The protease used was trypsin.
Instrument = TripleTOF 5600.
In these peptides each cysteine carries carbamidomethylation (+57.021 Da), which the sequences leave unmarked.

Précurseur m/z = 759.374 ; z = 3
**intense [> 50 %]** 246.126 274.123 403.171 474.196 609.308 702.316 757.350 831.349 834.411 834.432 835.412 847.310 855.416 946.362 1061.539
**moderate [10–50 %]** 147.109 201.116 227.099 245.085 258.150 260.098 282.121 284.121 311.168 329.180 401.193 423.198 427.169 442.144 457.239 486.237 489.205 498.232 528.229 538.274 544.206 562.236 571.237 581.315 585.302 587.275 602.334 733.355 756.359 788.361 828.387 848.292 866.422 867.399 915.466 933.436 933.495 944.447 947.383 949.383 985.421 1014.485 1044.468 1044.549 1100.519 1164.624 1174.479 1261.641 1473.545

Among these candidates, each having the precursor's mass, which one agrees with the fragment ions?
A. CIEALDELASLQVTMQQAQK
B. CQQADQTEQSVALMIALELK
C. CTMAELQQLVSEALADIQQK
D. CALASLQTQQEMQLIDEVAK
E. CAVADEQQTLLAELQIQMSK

The answer is A, CIEALDELASLQVTMQQAQK.

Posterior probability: 99%
Fragment annotation:
| m/z | ion |
|---|---|
| 602.334 | y5+ |
| 733.355 | y6+ |
| 834.411 | y7+ |
| 933.495 | y8+ |
| 1061.539 | y9+ |
| 1261.641 | y11+ |
| 274.123 | b2+ |
| 403.171 | b3+ |
| 474.196 | b4+ |
| 587.275 | b5+ |
| 702.316 | b6+ |
| 831.349 | b7+ |
| 944.447 | b8+ |
| 329.180 | y3-NH3+ |
| 457.239 | y4-NH3+ |
| 585.302 | y5-NH3+ |
| 915.466 | y8-H2O+ |
| 246.126 | a2+ |